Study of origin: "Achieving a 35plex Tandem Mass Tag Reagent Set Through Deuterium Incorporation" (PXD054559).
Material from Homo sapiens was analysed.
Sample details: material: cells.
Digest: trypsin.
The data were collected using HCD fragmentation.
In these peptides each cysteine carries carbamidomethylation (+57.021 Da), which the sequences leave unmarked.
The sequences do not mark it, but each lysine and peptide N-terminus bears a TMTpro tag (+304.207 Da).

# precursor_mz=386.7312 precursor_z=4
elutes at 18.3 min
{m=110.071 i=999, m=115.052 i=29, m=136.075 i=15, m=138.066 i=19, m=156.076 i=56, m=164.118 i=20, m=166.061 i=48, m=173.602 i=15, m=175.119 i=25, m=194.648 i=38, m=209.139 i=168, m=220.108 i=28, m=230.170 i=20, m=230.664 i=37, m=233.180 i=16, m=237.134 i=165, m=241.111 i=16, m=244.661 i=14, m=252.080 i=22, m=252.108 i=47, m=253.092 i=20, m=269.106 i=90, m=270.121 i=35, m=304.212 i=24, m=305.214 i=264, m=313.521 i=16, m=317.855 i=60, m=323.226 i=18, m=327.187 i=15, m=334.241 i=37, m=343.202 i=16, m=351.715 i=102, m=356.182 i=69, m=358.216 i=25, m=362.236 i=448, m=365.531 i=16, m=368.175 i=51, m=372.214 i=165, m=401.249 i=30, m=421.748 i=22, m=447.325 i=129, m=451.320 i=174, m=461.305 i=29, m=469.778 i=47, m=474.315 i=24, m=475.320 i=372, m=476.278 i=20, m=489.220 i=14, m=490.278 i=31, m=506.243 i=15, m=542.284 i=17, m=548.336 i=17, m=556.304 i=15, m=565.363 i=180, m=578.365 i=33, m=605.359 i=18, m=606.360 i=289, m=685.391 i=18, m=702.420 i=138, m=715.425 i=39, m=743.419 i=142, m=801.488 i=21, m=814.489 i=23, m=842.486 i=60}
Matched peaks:
  451.32 y1+
  565.36 y2+
  702.42 y3+
  351.72 y3++
  801.49 y4+
  401.25 y4++
  469.78 y5++
  313.52 y5+++
  362.24 b1+
  475.32 b2+
  606.36 b3+
  743.42 b4+
  372.21 b4++
  842.49 b5+
  421.75 b5++
  490.28 b6++
  327.19 b6+++
  548.34 y2-NH3+
  685.39 y3-NH3+
  343.20 y3-NH3++
  334.24 a1+
  447.33 a2+
  578.37 a3+
  715.43 a4+
  814.49 a5+
  209.14 int. HV-CO
  237.13 int. HV
  241.11 int. MH-CO
  252.11 int. HN
  269.11 int. MH
  368.18 int. MHV
  110.07 Imm-H
  305.21 whole tag
ID: GLMHVHNK
Confidence in the match: 99%
PTMs: only the fixed ones
Chemical formula: C56[13C]14H116N16[15N]4O16S
Monoisotopic mass: 1542.8950 Da
Bonds covered: 7 of 7
Precursor neutral mass: 1542.896 Da
Order not shown by the fragments: none